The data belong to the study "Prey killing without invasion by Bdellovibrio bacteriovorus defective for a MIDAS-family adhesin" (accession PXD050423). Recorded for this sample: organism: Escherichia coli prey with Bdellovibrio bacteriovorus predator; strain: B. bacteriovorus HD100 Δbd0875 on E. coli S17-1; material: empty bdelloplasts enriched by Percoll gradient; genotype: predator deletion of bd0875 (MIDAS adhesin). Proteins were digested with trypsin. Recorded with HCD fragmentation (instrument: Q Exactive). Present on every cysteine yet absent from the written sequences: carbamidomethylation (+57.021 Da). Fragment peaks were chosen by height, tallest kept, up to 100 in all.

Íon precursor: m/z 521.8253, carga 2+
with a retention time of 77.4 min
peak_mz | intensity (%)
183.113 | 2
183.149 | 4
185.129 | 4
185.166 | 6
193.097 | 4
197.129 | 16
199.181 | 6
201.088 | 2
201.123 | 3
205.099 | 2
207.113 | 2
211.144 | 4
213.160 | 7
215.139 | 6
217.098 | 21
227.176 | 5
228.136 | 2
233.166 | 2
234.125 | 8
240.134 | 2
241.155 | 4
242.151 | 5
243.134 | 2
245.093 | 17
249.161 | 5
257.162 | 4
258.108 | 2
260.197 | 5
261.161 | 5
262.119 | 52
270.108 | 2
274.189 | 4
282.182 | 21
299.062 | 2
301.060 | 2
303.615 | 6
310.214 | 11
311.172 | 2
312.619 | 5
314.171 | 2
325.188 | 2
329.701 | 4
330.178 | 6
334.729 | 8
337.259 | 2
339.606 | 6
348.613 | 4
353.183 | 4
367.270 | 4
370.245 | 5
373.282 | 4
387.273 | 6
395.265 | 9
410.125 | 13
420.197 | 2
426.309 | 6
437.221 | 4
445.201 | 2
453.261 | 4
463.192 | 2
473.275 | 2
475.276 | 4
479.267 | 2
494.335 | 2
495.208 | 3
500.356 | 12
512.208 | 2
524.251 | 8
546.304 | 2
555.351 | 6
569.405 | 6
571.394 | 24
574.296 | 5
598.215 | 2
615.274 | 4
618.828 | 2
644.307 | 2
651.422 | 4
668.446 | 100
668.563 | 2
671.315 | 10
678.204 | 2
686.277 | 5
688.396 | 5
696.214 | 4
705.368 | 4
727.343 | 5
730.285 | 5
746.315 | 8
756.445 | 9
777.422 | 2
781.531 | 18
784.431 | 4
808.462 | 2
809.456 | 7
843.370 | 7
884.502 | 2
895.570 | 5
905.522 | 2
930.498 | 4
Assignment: FNLPAILVR
Match probability: 0.99
Precursor mass error: +2.4 ppm; Matched intensity: 51%; Bond coverage: 7 of 8; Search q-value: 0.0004; Neutral mass: 1041.636 Da; Termini: one end was not made by the enzyme
Fragment matches:
  274.189 y2 +VR
  387.273 y3 +L
  500.356 y4 +I
  571.394 y5 +A
  668.446 y6 +P
  334.729 y6 2+
  781.531 y7 +L
  895.570 y8 +N
  262.119 b2 +FN
  257.162 y2-NH3
  370.245 y3-NH3
  651.422 y6-NH3
  245.093 b2-NH3
  234.125 a2
  183.149 internal LP-CO
  185.129 internal AI
  185.166 internal LV-CO
  199.181 internal IL-CO
  211.144 internal LP
  213.160 internal LV
  227.176 internal IL
  228.136 internal NL
  282.182 internal LPA
  325.188 internal NLP
  395.265 internal LPAI
  494.335 internal PAILV